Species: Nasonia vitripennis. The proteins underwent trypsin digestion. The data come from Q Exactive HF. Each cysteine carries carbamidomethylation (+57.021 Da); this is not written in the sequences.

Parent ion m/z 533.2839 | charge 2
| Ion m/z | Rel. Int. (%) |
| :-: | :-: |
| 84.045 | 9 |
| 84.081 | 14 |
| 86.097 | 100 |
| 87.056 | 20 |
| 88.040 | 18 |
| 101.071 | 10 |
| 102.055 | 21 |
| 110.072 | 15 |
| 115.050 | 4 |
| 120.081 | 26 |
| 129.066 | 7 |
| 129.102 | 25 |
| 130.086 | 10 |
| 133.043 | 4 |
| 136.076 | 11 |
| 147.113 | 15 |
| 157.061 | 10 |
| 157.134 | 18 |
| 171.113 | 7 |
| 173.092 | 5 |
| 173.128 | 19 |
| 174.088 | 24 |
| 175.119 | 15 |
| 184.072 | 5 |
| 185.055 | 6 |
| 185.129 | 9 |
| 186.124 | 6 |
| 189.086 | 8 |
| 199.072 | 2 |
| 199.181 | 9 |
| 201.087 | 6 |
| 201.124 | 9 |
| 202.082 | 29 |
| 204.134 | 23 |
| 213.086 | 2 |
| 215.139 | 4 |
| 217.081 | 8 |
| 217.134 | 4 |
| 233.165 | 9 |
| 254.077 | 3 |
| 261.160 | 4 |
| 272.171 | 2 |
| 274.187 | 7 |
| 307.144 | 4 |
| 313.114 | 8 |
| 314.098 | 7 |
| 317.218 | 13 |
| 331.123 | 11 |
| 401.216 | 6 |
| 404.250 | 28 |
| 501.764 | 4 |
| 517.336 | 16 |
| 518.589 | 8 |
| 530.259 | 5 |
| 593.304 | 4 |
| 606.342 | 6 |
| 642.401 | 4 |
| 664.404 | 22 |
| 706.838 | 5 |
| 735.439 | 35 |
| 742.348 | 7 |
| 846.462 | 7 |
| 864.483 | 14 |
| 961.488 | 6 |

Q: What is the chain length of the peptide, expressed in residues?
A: 10 residues.

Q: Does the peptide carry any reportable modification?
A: No reportable modification.

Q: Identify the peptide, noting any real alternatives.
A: NSEAFLSIGK
ID confidence: 99%

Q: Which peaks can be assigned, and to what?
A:
84.045: Imm-E-H2O
84.081: Imm-K-NH3
86.097: Imm-L/I
87.056: a1
102.055: Imm-E
120.081: Imm-F
129.102: y1-H2O
130.086: y1-NH3
147.113: y1
171.113: internal IG
173.092: internal EA-CO
173.128: internal LS-CO
174.088: a2
184.072: b2-H2O
185.055: b2-NH3
186.124: y2-H2O
189.086: internal SE-CO
199.072: internal SE-H2O
201.087: internal EA
201.124: internal LS
202.082: b2
204.134: y2
217.081: internal SE
233.165: internal FL-CO
261.160: internal FL
313.114: b3-H2O
314.098: b3-NH3
317.218: y3
331.123: b3
404.250: y4
517.336: y5
664.404: y6
735.439: y7
864.483: y8

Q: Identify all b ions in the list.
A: b2 and b3.

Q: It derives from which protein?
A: CHK kinase-like domain-containing protein (A0A7M7IU12), residues 380 to 389.

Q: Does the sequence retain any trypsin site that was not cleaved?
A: None were missed.